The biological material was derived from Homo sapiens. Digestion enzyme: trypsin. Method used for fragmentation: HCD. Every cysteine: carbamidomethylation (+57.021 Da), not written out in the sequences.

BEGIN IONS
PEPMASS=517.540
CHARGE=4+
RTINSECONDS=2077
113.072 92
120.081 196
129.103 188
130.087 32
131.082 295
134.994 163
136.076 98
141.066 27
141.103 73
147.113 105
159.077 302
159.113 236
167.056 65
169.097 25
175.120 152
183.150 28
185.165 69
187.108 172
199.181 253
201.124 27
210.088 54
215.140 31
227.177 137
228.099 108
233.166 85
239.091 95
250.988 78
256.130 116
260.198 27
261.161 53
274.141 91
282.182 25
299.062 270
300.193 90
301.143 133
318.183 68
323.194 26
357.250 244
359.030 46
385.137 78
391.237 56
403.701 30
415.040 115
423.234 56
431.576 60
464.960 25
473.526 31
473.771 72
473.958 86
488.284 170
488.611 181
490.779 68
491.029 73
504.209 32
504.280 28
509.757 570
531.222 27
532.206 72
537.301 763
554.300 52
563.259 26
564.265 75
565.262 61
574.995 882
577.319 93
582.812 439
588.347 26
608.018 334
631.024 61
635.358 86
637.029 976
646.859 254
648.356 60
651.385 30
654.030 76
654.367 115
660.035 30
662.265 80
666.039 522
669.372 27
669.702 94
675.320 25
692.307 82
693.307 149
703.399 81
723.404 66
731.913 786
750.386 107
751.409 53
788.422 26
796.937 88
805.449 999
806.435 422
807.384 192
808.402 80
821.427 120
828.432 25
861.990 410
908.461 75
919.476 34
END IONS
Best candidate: ASSVIFGLKGYVAERKGER
Estimated probability: 0.99
Chemical formula: C92H151N27O27 | Calculated mass: 2066.1273 Da | Backbone bonds with an ion: 13 of 18 | Measured neutral mass: 2066.131 Da
Annotated peaks: immonium F at 120.081 | a2 at 131.082 | immonium Y at 136.076 | b2-H2O at 141.066 | b2 at 159.077 | internal-SV-CO at 159.113 | internal-SV-H2O at 169.097 | y1 at 175.120 | internal-SV at 187.108 | b3-H2O at 228.099 | internal-IF-CO at 233.166 | internal-SSV-H2O at 256.130 | internal-IF at 261.161 | internal-SSV at 274.141 | internal-SVI-H2O at 282.182 | internal-SVI at 300.193 | internal-IFG at 318.183 | y5^2 at 323.194 | y7^2 at 423.234 | y11^3 at 431.576 | y14^3 at 537.301 | y9^2 at 554.300 | y15^3 at 574.995 | y10^2 at 582.812 | y16^3 at 608.018 | y17^3 at 637.029 | y11^2 at 646.859 | y18^3 at 666.039 | y12^2 at 703.399 | y13-NH3^2 at 723.404 | y13^2 at 731.913 | y14-NH3^2 at 796.937 | y14^2 at 805.449 | y7-NH3 at 828.432 | y15^2 at 861.990